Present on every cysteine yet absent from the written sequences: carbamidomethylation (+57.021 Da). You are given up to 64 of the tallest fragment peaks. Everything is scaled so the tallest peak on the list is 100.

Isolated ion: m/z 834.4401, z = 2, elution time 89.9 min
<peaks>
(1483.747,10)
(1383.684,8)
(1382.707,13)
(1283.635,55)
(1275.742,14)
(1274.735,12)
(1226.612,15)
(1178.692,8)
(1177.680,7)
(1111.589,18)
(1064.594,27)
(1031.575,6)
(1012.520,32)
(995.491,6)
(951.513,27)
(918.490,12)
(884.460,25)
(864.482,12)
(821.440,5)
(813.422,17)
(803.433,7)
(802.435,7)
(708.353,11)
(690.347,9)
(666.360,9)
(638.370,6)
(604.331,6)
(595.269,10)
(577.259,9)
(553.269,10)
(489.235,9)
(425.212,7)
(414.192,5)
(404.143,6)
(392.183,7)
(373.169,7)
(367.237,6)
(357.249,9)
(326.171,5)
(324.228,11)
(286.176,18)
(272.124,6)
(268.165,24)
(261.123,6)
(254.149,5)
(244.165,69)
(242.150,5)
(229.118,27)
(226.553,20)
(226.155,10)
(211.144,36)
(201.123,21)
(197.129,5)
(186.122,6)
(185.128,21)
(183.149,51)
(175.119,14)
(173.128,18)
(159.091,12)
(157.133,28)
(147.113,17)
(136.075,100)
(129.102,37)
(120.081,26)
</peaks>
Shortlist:
1. AITVGDVQAFIQYSR [99%]
Precursor error: -1.3 ppm | Intensity explained: 48% | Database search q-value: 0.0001 | Source protein: ABC-type multidrug transport system, ATPase and permease component (Ferpe_0389, H9UAI6) | Residues the ladder does not order: A1-I2, Y13-S14
Peak assignments: F immonium = 120.081 | Y immonium = 136.075 | a2 = 157.133 | TV-CO internal = 173.128 | y1 = 175.119 | b2 = 185.128 | TV internal = 201.123 | IQ internal = 242.150 | b3-H2O = 268.165 | VGD internal = 272.124 | b3 = 286.176 | b4-H2O = 367.237 | TVGD internal = 373.169 | y3 = 425.212 | y4 = 553.269 | y5 = 666.360 | y6 = 813.422 | y7 = 884.460 | y8-NH3 = 995.491 | y8 = 1012.520 | y9 = 1111.589 | y10 = 1226.612 | y11 = 1283.635 | y12 = 1382.707 | y13 = 1483.747
Probably mixed in: IDYPILSGSSLYIPK (2+, m/z 833.46): y1 = 147.113 | b2 = 229.118 | y2 = 244.165 | y3 = 357.249 | b3 = 392.183 | b4 = 489.235 | b7 = 802.435 | y8 = 864.482 | y9 = 951.513 | y10 = 1064.594 | y11 = 1177.680 | y12 = 1274.735

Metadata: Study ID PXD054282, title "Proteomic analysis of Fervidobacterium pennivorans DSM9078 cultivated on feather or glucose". Taxonomy: Fervidobacterium pennivorans DSM 9078. Sample conditions: strain: DSM 9078; genome: CP003260. The peptides come from proteins digested with trypsin. Instrument = Orbitrap Exploris 480.